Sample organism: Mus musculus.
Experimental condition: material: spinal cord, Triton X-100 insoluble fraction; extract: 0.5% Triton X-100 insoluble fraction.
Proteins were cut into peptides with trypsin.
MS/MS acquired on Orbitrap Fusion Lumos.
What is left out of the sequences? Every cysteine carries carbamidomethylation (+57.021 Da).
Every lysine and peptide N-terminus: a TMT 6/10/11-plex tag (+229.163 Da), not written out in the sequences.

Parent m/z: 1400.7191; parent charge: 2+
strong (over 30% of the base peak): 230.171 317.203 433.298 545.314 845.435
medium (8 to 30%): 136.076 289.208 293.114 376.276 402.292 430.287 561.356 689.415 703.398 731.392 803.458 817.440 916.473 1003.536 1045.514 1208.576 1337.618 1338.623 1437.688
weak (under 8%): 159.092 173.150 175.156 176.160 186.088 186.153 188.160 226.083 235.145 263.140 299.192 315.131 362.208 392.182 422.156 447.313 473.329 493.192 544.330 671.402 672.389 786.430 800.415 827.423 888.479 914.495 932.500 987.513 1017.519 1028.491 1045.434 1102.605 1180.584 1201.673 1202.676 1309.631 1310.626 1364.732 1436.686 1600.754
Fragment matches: 136.076: Y immonium, 159.092: W immonium, 186.088: internal-NA, 230.171: intact tag, 235.145: internal-VY-CO, 263.140: internal-VY, 289.208: a(1)+, 293.114: internal-EY, 315.131: internal-NAE, 317.203: b(1)+, 362.208: internal-VYV, 376.276: y(1)+, 392.182: internal-YEV, 402.292: a(2)+, 422.156: internal-EYE, 430.287: b(2)+, 433.298: y(2)+, 493.192: internal-AEYE, 544.330: y(3)-NH3+, 545.314: b(3)+, 561.356: y(3)+, 671.402: y(4)-H2O+, 672.389: y(4)-NH3+, 689.415: y(4)+, 703.398: a(4)+, 731.392: b(4)+, 786.430: y(5)-NH3+, 803.458: y(5)+, 817.440: a(5)+, 827.423: b(5)-H2O+, 845.435: b(5)+, 888.479: a(6)+, 914.495: y(6)-H2O+, 916.473: b(6)+, 932.500: y(6)+, 1003.536: y(7)+, 1017.519: a(7)+, 1028.491: b(7)-NH3+, 1045.514: b(7)+, 1102.605: y(8)+, 1180.584: a(8)+, 1201.673: y(9)+, 1208.576: b(8)+, 1309.631: a(9)+, 1310.626: a(9)+ isotope, 1337.618: b(9)+, 1338.623: b(9)+ isotope, 1364.732: y(10)+, 1436.686: b(10)+, 1437.688: b(10)+ isotope
First choice: SLDWNAEYEVYVVAENQQGK
Confidence in the match: 99%
Elemental formula: C120[13C]8H192N28[15N]2O40
Error: +4.1 ppm
Share of listed intensity explained: 92%
Bond coverage: 19 of 19
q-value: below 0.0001
From protein: Neural cell adhesion molecule 1 (Ncam1, P13595)
Protein's organism: Mus musculus
Neutral mass: 2799.424 Da